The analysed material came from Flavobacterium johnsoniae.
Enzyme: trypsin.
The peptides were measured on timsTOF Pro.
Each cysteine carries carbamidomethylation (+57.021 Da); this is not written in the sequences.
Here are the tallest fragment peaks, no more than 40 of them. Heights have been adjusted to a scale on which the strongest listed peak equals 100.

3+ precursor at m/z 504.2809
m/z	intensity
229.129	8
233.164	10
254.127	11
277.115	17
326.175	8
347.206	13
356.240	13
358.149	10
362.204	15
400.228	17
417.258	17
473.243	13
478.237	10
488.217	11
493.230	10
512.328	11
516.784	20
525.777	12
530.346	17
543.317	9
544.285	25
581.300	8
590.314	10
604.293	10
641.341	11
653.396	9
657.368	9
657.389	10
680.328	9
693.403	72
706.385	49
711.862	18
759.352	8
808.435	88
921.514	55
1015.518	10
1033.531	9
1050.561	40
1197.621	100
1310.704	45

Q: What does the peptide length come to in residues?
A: Length: 12 residues.

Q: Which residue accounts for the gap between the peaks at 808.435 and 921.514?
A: A gap of 113.079 fits leucine or isoleucine (L/I), residue mass 113.084.

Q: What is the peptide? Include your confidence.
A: VTLFELDYLNRK [0.99]

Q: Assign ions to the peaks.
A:
| m/z | ion |
|---|---|
| 1197.621 | y(9) |
| 808.435 | y(6) |
| 693.403 | y(5) |
| 921.514 | y(7) |
| 706.385 | y(11)^2 |
| 1310.704 | y(10) |
| 1050.561 | y(8) |
| 516.784 | y(8)-H2O^2 |
| 400.228 | y(3)-NH3 |
| 530.346 | y(4) |
| 417.258 | y(3) |
| 347.206 | y(5)^2 |
| 525.777 | y(8)^2 |
| 512.328 | y(4)-H2O |
| 590.314 | b(5) |
| 1033.531 | y(8)-NH3 |

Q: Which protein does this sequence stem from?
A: Substrate import-associated zinc metallohydrolase lipoprotein (SAMN05444388_11093, A0A1M5SS23), residues 141 to 152.

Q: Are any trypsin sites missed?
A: After R11; 1 in total.